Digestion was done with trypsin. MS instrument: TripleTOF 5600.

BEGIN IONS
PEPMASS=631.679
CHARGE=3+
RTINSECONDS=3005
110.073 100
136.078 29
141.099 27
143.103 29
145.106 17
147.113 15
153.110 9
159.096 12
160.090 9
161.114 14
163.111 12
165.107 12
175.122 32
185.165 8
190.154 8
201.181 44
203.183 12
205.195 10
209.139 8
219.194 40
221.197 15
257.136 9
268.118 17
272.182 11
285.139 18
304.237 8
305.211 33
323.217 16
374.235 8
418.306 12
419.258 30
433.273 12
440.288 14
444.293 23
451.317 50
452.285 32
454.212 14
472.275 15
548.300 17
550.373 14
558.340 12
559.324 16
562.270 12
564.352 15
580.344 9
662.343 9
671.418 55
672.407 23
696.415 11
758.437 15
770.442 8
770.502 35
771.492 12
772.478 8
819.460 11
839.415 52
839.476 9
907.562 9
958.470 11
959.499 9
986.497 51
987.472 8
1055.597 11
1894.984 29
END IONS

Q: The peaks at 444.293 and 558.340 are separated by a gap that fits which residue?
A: The observed gap, 114.047, agrees with the residue mass of asparagine (N), 114.043.

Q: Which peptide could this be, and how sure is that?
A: (itraq8)-FQSGDFHVINGVLR (99%)

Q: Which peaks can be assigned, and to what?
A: immonium H = 110.073, y6 = 671.418, b5 = 839.415, b6 = 986.497, y7 = 770.502, b1 = 452.285, y1 = 175.122, y4 = 444.293, y5 = 558.340, b7^2+ = 562.270, b2 = 580.344, y8 = 907.562

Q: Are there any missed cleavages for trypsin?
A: Zero.

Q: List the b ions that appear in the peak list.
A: b1, b2, b5, b6 and b7.

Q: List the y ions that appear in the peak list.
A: y1, y4, y5, y6, y7 and y8.